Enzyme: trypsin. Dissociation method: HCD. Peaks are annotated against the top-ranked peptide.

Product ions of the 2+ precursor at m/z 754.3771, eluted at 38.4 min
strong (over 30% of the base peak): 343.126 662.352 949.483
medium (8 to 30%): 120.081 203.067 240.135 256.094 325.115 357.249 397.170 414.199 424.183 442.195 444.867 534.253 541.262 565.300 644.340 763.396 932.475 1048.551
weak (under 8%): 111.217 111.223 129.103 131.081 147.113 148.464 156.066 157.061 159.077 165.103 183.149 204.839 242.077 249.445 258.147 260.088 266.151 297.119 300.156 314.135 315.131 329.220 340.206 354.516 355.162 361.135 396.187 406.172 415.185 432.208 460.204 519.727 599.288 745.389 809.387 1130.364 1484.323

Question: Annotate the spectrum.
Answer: y1 147.113 | y5 565.300 | y6 662.352 | y7 763.396 | y8 949.483 | y9 1048.551 | b2 203.067 | b3 260.088 | b4 361.135 | b5 460.204 | y1-18 129.103 | y6-18 644.340 | y7-18 745.389 | b3-18 242.077 | b4-18 343.126 | b5-18 442.195 | b6-18 541.262 | a5 432.208 | internal GT-28 131.081 | internal GT 159.077 | internal GTV-18 240.135 | internal GTV 258.147 | internal PPA 266.151

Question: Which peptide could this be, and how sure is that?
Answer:
  SN[Deamidated]GTVVWTPPASYK: 0.99

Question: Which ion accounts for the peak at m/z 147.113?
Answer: Assignment for m/z 147.113: y1, i.e. the last residue (K), charge 1+.

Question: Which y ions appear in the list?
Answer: y1, y5, y6, y7, y8 and y9.